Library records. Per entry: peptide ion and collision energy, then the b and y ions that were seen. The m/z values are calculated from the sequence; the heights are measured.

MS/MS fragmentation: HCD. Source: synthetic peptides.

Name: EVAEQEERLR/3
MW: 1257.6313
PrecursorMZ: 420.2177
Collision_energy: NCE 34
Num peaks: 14
175.12 160 y1
222.66 80 y3++
229.12 20 b2
287.18 170 y4++
288.20 70 y2
351.70 80 y5++
415.73 380 y6++
444.30 30 y3
480.25 380 y7++
515.77 999 y8++
565.30 50 y9++
573.35 20 y4
702.39 20 y5
830.45 10 y6

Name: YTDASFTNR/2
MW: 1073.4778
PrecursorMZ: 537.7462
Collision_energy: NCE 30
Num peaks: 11
175.12 90 y1
265.12 260 b2
289.16 30 y2
380.15 150 b3
390.21 110 y3
451.18 20 b4
456.21 10 y8++
624.31 430 y5
695.35 380 y6
810.37 999 y7
911.42 310 y8

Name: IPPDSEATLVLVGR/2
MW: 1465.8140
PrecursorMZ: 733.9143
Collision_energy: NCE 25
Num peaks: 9
211.14 120 b2
232.14 10 y2
444.29 10 y4
628.85 70 y12++
677.37 999 y13++
757.49 10 y7
828.53 20 y8
1044.60 20 y10
1256.68 250 y12

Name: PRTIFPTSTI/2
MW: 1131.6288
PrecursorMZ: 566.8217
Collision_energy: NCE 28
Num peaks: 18
132.10 250 y1
233.15 440 y2
254.16 40 b2
308.18 30 b5++
320.18 70 y3
355.21 10 b3
356.71 160 b6++
407.23 150 b7++
450.75 90 b8++
468.29 130 b4
501.27 40 b9++
518.28 320 y5
615.36 999 b5
665.35 70 y6
712.41 30 b6
813.46 470 b7
900.49 350 b8
1001.54 210 b9

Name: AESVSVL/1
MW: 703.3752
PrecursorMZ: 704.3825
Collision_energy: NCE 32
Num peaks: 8
132.10 32 y1
201.09 840 b2
231.17 143 y2
288.12 999 b3
318.20 48 y3
387.19 174 b4
474.22 190 b5
573.29 48 b6

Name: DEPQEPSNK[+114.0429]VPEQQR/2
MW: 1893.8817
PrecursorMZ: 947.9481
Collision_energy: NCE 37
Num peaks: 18
175.12 70 y1
245.08 60 b2
303.18 40 y2
342.13 20 b3
431.24 130 y3
470.19 20 b4
560.28 30 y4
599.23 20 b5
648.84 50 y10++
657.33 999 y5
756.40 200 y6
825.91 20 y13++
998.54 90 y7
1112.58 60 y8
1199.61 100 y9
1296.67 839 y10
1425.71 110 y11
1553.77 30 y12

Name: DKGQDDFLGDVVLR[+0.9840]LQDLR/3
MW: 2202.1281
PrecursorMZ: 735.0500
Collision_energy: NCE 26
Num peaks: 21
175.12 220 y1
244.13 130 b2
288.20 889 y2
403.23 509 y3
457.77 190 y7++
507.31 160 y8++
531.29 799 y4
546.24 699 b10++
595.77 729 b11++
644.37 999 y5
645.30 160 b12++
701.85 140 b13++
801.46 639 y6
914.54 759 y7
919.42 300 b8
958.47 500 b17++
980.51 370 y17++
1013.61 410 y8
1091.46 639 b10
1190.53 739 b11
1289.60 549 b12

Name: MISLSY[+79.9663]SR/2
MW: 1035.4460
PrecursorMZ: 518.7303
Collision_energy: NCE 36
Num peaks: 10
175.12 80 y1
245.13 120 b2
262.15 40 y2
332.16 40 b3
505.18 50 y3
592.21 310 y4
705.30 170 y5
775.31 40 b6
792.33 999 y6
905.41 80 y7